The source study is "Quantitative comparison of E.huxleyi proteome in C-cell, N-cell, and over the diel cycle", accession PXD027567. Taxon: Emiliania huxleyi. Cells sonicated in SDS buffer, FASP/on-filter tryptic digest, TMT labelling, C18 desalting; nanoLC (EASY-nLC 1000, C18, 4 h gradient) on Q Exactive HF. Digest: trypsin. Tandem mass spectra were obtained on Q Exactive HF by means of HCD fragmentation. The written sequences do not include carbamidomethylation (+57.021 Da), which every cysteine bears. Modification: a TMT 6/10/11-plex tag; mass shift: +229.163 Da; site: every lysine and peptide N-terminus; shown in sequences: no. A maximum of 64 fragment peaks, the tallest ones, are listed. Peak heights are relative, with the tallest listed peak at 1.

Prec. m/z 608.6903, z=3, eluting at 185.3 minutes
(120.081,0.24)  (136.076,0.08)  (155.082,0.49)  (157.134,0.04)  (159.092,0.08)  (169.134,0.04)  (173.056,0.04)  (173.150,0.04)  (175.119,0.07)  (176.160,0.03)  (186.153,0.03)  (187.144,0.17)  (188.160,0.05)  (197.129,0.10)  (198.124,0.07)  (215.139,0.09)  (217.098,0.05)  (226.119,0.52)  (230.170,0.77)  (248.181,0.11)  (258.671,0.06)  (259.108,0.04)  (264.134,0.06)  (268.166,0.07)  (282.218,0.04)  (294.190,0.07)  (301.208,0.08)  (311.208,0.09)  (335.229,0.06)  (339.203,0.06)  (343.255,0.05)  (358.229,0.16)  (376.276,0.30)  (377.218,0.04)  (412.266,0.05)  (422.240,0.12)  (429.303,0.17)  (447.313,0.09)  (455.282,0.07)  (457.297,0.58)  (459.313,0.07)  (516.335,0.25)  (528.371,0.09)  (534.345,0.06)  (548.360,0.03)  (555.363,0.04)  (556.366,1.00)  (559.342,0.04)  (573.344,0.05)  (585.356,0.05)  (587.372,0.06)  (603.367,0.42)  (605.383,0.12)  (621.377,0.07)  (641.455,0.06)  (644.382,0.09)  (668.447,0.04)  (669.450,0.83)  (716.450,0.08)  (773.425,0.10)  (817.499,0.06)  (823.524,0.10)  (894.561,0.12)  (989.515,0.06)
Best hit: LETAEFSVLGTAK
Estimated probability: 90%
Molecular formula: C77[13C]8H140N16[15N]2O25 | Theoretical neutral mass: 1823.0446 Da | Backbone bonds with an ion: 8 of 12 | Protein's organism: Emiliania huxleyi
Peak annotations:
* 376.276 = y1+
* 447.313 = y2+
* 548.360 = y3+
* 605.383 = y4+
* 343.255 = b1+
* 573.344 = b3+
* 644.382 = b4+
* 773.425 = b5+
* 429.303 = y2-H2O+
* 587.372 = y4-H2O+
* 294.190 = y4-H2O++
* 989.515 = b7-H2O+
* 120.081 = Imm-F
* 230.170 = tag ion